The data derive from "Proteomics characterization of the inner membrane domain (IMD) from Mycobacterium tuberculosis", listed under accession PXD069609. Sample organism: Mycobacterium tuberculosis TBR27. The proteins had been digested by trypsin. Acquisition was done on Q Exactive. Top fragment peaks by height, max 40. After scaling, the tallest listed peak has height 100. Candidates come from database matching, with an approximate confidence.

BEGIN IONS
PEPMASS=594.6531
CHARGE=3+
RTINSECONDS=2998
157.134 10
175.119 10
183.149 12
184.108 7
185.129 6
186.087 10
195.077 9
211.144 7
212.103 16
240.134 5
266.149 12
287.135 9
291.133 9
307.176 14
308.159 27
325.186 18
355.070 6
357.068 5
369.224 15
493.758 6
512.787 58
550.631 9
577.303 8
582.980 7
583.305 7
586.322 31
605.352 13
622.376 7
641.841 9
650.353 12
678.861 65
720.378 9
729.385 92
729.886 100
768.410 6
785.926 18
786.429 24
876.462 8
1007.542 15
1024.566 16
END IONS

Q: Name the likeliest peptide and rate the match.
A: NPLTGQFPAAYPRPPR (high)

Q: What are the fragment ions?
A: 729.886 is y13(2+) M+1, 729.385 is y13(2+), 678.861 is y12(2+), 512.787 is y9(2+), 586.322 is y10(2+), 308.159 is b3-NH3, 786.429 is y14(2+) M+1, 325.186 is b3, 785.926 is y14(2+), 1024.566 is y9, 212.103 is b2, 1007.542 is y9-NH3, 369.224 is y3, 307.176 is b3-H2O, 605.352 is y5-NH3, 650.353 is y11(2+), 183.149 is int PL-CO, 175.119 is y1, 186.087 is int GQ, 195.077 is b2-NH3, 720.378 is y13-H2O(2+), 287.135 is int TGQ, 641.841 is y11-NH3(2+), 211.144 is int PL, 622.376 is y5, 184.108 is a2, 768.410 is y6-NH3, 240.134 is int PAA

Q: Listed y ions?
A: y1, y3, y5, y9, y10, y11, y12, y13 and y14.